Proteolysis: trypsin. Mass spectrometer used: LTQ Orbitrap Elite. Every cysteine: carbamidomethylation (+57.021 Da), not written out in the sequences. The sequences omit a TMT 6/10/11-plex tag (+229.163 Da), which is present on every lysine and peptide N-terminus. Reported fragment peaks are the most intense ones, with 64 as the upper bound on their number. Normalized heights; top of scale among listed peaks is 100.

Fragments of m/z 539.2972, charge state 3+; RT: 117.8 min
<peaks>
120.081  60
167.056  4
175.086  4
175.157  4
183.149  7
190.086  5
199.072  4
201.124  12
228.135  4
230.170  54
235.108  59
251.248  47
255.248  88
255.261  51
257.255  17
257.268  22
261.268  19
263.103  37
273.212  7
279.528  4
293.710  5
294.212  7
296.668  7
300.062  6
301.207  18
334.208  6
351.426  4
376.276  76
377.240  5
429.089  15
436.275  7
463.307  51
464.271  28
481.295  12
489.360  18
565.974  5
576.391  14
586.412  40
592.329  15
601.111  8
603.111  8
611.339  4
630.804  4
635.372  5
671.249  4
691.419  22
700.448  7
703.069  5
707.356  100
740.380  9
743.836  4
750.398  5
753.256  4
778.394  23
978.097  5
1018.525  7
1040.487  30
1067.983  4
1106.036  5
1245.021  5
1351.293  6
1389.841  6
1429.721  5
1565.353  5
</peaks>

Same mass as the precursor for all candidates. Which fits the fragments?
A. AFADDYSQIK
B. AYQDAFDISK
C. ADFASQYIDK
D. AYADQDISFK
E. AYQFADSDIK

B
b and y ions matched in the spectrum: 3 for A, 10 for B, 2 for C, 4 for D and 6 for E.

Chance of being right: 99%
Peak annotations:
376.276: y1
463.307: y2
576.391: y3
691.419: y4
301.207: b1
464.271: b2
592.329: b3
707.356: b4
778.394: b5
1040.487: b7
273.212: a1
436.275: a2
750.398: a5
120.081: immonium F
230.170: whole tag